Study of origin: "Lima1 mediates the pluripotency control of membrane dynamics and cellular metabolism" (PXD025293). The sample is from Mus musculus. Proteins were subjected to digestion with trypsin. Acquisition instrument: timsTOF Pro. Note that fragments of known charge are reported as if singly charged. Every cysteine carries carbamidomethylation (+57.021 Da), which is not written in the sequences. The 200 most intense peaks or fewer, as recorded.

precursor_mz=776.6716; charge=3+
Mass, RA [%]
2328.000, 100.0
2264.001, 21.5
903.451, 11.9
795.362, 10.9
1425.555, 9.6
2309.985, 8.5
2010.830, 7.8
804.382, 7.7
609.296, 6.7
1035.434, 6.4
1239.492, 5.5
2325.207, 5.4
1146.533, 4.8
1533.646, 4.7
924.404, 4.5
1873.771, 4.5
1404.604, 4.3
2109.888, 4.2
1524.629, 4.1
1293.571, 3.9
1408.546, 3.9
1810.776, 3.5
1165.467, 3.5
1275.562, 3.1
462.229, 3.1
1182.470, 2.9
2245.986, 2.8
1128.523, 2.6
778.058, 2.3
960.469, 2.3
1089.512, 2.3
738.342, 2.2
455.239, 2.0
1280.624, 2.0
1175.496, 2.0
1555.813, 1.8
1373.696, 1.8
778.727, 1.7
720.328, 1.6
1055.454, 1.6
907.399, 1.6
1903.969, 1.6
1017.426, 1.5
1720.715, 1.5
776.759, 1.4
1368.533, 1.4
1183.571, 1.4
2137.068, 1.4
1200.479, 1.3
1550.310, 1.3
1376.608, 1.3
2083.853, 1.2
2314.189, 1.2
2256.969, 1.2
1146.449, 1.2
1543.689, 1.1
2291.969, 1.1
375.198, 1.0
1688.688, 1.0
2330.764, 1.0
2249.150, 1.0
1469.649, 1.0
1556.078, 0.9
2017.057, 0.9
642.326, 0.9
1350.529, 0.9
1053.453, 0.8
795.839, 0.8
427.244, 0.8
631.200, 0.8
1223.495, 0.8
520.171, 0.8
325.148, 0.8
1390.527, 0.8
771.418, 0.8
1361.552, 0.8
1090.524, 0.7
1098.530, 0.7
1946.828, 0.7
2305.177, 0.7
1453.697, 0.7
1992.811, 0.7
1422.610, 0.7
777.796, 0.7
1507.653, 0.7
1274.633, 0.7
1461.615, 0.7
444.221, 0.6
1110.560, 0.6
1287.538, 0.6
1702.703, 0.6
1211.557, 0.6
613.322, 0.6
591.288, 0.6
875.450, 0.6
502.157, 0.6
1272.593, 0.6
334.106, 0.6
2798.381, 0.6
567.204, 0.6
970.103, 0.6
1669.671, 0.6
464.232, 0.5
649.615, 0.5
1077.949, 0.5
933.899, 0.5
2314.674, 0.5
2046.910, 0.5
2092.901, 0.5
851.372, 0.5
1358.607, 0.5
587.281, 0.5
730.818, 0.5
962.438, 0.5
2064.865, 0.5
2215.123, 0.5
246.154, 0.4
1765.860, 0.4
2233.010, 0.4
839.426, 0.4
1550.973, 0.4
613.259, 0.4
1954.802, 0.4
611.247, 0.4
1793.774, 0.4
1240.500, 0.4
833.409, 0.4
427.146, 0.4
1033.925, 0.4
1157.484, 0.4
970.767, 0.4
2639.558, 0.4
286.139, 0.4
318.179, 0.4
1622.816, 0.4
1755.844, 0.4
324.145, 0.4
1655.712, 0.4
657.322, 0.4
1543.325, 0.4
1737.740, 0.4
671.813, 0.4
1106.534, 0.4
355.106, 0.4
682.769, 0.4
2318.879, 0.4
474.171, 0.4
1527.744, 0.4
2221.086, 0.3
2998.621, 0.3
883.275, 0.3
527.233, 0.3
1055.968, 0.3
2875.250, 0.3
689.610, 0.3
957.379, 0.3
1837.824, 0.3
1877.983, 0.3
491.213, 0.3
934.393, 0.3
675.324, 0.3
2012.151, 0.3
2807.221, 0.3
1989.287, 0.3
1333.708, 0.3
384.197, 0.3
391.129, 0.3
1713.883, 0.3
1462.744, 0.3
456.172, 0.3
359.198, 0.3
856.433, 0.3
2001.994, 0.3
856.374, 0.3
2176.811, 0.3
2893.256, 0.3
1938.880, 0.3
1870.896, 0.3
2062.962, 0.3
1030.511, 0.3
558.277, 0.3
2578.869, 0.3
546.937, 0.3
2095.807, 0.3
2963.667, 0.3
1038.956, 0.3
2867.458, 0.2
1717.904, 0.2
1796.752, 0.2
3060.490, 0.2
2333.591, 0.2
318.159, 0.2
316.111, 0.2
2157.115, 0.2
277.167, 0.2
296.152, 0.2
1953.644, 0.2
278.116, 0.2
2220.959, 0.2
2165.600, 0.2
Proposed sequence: AFVHWYVGEGM(ox)E(-h2o)EGEFSEAR (fairly high, 90%)
Formula: C105H142N26O33S | Calculated monoisotopic mass: 2326.9953 Da | Precursor mass error: -1.0 ppm | Share of listed intensity explained: 66% | Bond coverage: 17 of 19 | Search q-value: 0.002 | Neutral mass: 2326.993 Da | Order not shown by the fragments: W5-Y6, A19-R20
Peak labels: 246.154 y2, 286.139 VGE internal, 296.152 HW-CO internal, 316.111 EGE internal, 318.179 b3, 324.145 HW internal, 334.106 EGM(ox) internal, 375.198 y3, 391.129 GEGM(ox) internal, 427.146 E(-h2o)EGE internal, 427.244 a4, 444.221 y4-H2O, 455.239 b4, 462.229 y4, 591.288 y5-H2O, 609.296 y5, 611.247 y11-H2O^2, 720.328 y6-H2O, 738.342 y6, 795.362 y7, 795.839 b14^2, 804.382 b6, 875.450 a7, 903.451 b7, 924.404 y8, 933.899 b16^2, 934.393 b16^2 iso1, 960.469 b8, 1017.426 y9-H2O, 1035.434 y9, 1055.454 y18^2, 1089.512 b9, 1090.524 b9 iso1, 1128.523 b10-H2O, 1146.533 b10, 1175.496 y11-CH4SO, 1182.470 y10, 1239.492 y11, 1240.500 y11 iso1, 1275.562 b11-H2O, 1293.571 b11, 1350.529 y12-H2O, 1361.552 y13-CH4SO, 1368.533 y12, 1376.608 a12, 1404.604 b12, 1425.555 y13, 1469.649 b13-CH4SO, 1524.629 y14, 1533.646 b13, 1655.712 b15-CH4SO, 1669.671 y15-H2O, 1873.771 y16, 1946.828 y17-CH4SO, 1992.811 y17-H2O, 2010.830 y17, 2109.888 y18, 2256.969 y19, 2328.000 precursor